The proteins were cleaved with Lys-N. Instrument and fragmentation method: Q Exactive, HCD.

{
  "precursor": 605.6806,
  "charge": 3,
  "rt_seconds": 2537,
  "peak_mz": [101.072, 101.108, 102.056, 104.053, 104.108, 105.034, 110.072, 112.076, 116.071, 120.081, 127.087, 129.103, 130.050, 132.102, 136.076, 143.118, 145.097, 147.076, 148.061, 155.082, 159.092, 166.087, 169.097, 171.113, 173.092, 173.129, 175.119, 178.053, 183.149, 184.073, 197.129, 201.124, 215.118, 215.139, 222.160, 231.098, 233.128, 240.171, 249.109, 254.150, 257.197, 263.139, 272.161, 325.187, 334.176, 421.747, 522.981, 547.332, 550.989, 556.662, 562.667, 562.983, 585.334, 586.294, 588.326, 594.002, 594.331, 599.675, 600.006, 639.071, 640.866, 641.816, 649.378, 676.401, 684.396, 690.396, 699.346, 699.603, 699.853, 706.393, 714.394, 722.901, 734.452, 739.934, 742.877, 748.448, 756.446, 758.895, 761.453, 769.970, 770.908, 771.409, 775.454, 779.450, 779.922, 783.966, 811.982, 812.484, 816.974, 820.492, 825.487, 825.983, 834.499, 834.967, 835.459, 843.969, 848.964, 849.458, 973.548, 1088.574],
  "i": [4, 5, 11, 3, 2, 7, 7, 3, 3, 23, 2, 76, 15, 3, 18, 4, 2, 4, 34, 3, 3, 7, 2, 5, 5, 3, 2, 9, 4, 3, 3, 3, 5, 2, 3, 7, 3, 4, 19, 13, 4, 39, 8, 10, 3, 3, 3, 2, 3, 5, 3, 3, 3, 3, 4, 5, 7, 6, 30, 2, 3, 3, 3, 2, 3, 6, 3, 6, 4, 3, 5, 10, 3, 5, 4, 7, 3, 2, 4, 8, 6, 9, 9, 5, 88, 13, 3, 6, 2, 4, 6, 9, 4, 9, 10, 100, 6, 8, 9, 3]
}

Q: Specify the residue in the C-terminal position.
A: Glutamate (E)

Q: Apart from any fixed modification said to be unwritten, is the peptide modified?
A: No, none to report.

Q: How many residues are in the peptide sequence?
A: It contains 15 residues.

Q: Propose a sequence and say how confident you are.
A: KKNSLRDWLRVVATE 0.99

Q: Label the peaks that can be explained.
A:
  843.97 y14(2+)
  779.92 y13(2+)
  129.10 b2(2+)
  148.06 y1
  600.01 parent-NH3(3+)
  249.11 y2
  130.05 y1-H2O
  254.15 int(VAT-H2O)
  783.97 b13(2+)
  102.06 E immonium
  835.46 y14-NH3(2+)
  722.90 y12(2+)
  771.41 y13-NH3(2+)
  775.45 b13-NH3(2+)
  825.98 b14-NH3(2+)
  834.97 y14-H2O(2+)
  973.55 y8
  272.16 int(VAT)
  748.45 b12(2+)
  231.10 y2-H2O
  825.49 b14-H2O(2+)
  599.68 parent-H2O(3+)
  690.40 b11-NH3(2+)
  171.11 int(VA)
  173.09 int(AT)
  101.11 a1
  739.93 b12-NH3(2+)
  143.12 int(VA-CO)
  240.17 b2-NH3
  257.20 b2
  640.87 b10-NH3(2+)
  159.09 W immonium
  421.75 b7(2+)
  201.12 int(SL)
  649.38 b10(2+)
  562.98 y14(3+)
  1088.57 y9
  155.08 int(AT-H2O)
  173.13 int(SL-CO)
  145.10 int(AT-CO)